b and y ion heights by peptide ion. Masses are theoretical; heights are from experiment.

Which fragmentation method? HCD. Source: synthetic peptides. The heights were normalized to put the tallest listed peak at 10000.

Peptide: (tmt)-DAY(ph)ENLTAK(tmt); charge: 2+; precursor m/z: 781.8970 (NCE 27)
345.197,10000 b1; 376.276,9199 y1; 416.234,2700 b2; 447.313,5801 y2; 548.361,5098 y3;
659.264,1700 b3; 661.445,2000 y4; 775.488,2200 y5; 788.307,2000 b4; 902.349,1200 b5;
904.530,900 y6; 1015.434,1700 b6; 1116.481,900 b7; 1147.560,900 y7; 1187.518,1100 b8;
1218.597,2500 y8

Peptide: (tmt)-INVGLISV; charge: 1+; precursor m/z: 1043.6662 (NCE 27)
343.254,2900 b1; 457.297,2900 b2; 556.366,4700 b3; 613.387,2600 b4; 701.419,400 y7;
726.471,7900 b5; 839.555,10000 b6; 926.587,2900 b7

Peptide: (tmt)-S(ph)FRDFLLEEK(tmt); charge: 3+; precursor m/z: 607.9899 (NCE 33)
350.673,3999 b3++; 374.226,600 y4++; 376.276,5698 y1; 397.169,2300 b1; 408.186,5298 b4++;
481.720,6401 b5++; 505.318,6802 y2; 538.262,8398 b6++; 594.804,5601 b7++; 634.361,10000 y3;
659.326,3701 b8++; 713.401,3701 y9++; 723.847,1300 b9++; 747.445,7202 y4; 860.529,1400 y5;
1007.597,1300 y6; 1122.624,700 y7

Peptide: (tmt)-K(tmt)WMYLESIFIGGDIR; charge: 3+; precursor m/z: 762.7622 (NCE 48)
175.119,6299 y1; 288.203,10000 y2; 294.218,2400 b1++; 387.257,3000 b2++; 403.230,100 y3;
452.778,4399 b3++; 517.273,500 y5; 534.309,2800 b4++; 587.428,2100 b1; 590.851,1300 b5++;
630.357,400 y6; 655.373,1500 b6++; 698.889,600 b7++; 773.507,900 b2; 777.425,600 y7;
885.507,200 b10++; 890.509,100 y8; 904.548,1000 b3; 977.541,400 y9; 1067.611,600 b4;
1106.584,200 y10; 1180.695,200 b5; 1219.668,100 y11; 1309.738,200 b6